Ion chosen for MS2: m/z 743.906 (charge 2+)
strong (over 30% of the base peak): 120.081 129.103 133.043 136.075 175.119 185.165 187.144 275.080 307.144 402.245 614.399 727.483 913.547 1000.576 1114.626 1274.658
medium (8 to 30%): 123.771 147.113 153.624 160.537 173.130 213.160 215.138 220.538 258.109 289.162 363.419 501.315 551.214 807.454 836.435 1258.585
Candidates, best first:
#1 VIC[Carbamidomethyl]NSGEIIVLNR (99%)
PTMs: carbamidomethylation on C3
Formula: C63H111N19O20S
Theoretical neutral mass: 1485.7973 Da
Backbone bonds with an ion: 10 of 12
Neutral mass: 1485.797 Da
Interpreted peaks: 175.119 -> y1, 289.162 -> y2, 402.245 -> y3, 501.315 -> y4, 614.399 -> y5, 727.483 -> y6, 913.547 -> y8, 1000.576 -> y9, 1114.626 -> y10, 1274.658 -> y11, 213.160 -> b2, 185.165 -> a2, 275.080 -> int(C[Carbamidomethyl]N), 133.043 -> immonium C(cam)

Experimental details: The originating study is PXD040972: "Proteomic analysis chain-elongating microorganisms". Sample details: organism: Clostridium kluyveri-dominated enrichment culture; material: cell pellet; medium: mineral medium. Proteins were proteolysed with trypsin. Instrument: Q Exactive (fragmentation by HCD).